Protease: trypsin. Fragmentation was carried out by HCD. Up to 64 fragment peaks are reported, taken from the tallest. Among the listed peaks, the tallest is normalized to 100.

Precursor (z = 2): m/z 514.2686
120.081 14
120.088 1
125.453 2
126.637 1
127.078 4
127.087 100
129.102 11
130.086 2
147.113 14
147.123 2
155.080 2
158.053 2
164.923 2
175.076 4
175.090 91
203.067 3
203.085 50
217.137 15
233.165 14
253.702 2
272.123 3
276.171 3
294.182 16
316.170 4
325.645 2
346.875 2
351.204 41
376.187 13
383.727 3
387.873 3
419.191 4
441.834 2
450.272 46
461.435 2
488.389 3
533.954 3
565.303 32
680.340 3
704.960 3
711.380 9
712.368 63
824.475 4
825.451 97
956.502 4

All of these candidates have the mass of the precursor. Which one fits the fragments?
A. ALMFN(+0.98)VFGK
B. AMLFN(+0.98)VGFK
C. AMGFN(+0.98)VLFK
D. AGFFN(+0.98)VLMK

Best fit: B

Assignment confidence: almost certain, 99%
Assignments:
120.081,immonium F
129.102,y1-H2O
130.086,y1-NH3
147.113,y1
175.090,a2
203.085,b2
272.123,internal N(+0.98)VG
276.171,y2-H2O
294.182,y2
316.170,b3
351.204,y3
376.187,internal LFN(+0.98)
419.191,internal FN(+0.98)VG
450.272,y4
565.303,y5
712.368,y6
825.451,y7
956.502,y8